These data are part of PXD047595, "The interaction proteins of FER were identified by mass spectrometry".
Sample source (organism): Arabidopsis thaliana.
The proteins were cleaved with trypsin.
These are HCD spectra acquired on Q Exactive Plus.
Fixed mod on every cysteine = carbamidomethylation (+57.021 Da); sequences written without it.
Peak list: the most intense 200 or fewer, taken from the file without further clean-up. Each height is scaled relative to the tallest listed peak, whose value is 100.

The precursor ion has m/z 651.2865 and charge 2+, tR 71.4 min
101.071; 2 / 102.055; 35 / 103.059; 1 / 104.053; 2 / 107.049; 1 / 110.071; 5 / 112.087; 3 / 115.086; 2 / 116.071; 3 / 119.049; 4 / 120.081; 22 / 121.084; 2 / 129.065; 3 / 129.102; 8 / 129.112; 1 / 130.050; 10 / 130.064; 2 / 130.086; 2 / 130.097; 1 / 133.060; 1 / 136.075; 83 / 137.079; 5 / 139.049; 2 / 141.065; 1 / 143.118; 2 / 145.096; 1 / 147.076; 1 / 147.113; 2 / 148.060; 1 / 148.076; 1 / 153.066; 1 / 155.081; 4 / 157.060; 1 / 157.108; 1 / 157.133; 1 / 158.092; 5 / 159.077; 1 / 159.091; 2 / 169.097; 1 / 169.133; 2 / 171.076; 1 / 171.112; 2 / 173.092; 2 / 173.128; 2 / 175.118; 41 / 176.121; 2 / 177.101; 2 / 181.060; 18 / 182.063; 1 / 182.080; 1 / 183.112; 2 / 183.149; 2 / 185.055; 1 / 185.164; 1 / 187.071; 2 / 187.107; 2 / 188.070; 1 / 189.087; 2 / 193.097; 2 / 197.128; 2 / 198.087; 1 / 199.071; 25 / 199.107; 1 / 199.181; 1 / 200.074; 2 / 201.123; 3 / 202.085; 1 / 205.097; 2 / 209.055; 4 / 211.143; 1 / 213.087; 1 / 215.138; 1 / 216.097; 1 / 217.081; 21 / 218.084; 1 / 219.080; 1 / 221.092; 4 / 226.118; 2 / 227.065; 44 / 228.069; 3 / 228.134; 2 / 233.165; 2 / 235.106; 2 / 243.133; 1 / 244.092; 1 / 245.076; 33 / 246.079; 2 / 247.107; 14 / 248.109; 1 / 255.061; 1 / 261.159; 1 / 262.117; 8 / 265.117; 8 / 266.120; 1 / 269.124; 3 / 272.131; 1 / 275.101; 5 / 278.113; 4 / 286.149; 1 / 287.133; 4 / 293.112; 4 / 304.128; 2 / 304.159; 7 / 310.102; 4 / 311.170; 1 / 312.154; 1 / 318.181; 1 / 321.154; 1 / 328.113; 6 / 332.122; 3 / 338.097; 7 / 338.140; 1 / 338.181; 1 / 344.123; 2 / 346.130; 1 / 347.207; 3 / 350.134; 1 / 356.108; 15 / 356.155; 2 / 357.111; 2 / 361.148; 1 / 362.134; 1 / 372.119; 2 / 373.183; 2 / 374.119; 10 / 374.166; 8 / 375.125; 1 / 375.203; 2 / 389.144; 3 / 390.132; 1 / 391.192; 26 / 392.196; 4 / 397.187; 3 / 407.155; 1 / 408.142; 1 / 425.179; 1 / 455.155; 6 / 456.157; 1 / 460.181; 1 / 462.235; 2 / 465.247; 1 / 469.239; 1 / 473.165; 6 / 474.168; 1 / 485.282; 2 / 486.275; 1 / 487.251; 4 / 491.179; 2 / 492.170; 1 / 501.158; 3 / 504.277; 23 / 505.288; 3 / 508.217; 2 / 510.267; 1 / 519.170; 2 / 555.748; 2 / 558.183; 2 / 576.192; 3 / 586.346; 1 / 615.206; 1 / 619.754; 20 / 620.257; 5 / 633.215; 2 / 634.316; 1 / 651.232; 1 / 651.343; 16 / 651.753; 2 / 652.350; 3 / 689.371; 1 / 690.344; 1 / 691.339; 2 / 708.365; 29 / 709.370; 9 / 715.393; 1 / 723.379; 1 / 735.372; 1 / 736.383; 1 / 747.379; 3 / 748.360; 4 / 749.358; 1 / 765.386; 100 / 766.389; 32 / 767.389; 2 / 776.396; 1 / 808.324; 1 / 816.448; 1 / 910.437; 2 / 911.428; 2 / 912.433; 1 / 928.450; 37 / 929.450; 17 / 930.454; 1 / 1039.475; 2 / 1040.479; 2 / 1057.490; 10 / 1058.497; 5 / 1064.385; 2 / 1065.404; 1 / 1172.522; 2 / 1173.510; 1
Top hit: EDEYGGFLSER
Confidence: 0.99
Mods: none | Error: +1.0 ppm | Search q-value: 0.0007 | Observed mass: 1300.558 Da | Residues the ladder does not order: G6-F7
Identified fragments:
765.39 y7
136.08 imm. Y
227.07 b2-H2O
175.12 y1
928.45 y8
102.06 a1
245.08 b2
766.39 y7 isotope
708.37 y6
391.19 y3
504.28 y4
120.08 imm. F
217.08 a2
929.45 y8 isotope
356.11 b3-H2O
1057.49 y9
374.12 b3
709.37 y6 isotope
262.12 int(GGF)
265.12 int(EY-CO)
374.17 y3-NH3
304.16 y2
158.09 y1-NH3
137.08 imm. Y isotope
275.10 int(EY-H2O)
1058.50 y9 isotope
221.09 int(YG)
287.13 y2-NH3
293.11 int(EY)
392.20 y3 isotope
748.36 y7-NH3
278.11 int(YGG)
487.25 y4-NH3
228.07 b2-H2O isotope
112.09 imm. R-NH3
201.12 int(LS)
747.38 y7-H2O
576.19 b5-H2O
332.12 int(EYG-H2O)
1172.52 y10
205.10 int(GF)
177.10 int(GF-CO)
121.08 imm. F isotope
519.17 b4-H2O
246.08 b2 isotope
1039.48 y9-H2O
911.43 y8-NH3
767.39 y7 2nd isotope
193.10 int(YG-CO)
691.34 y6-NH3
375.20 int(GGFL)
633.22 b6-H2O
176.12 y1 isotope
357.11 b3-H2O isotope
173.13 int(LS-CO)
233.17 int(FL-CO)
1040.48 y9-H2O isotope
183.11 int(LS-H2O)
910.44 y8-H2O
373.18 y3-H2O
261.16 int(FL)
930.45 y8 2nd isotope
408.14 int(DEY)
103.06 a1 isotope
425.18 int(YGGF)
318.18 int(GFL)
749.36 y7-NH3 isotope
350.13 int(EYG)
375.13 b3 isotope
407.16 int(EYGG)
634.32 y5-NH3
218.08 a2 isotope
286.15 y2-H2O
129.11 imm. R
157.11 y1-H2O
266.12 int(EY-CO) isotope
912.43 y8-NH3 isotope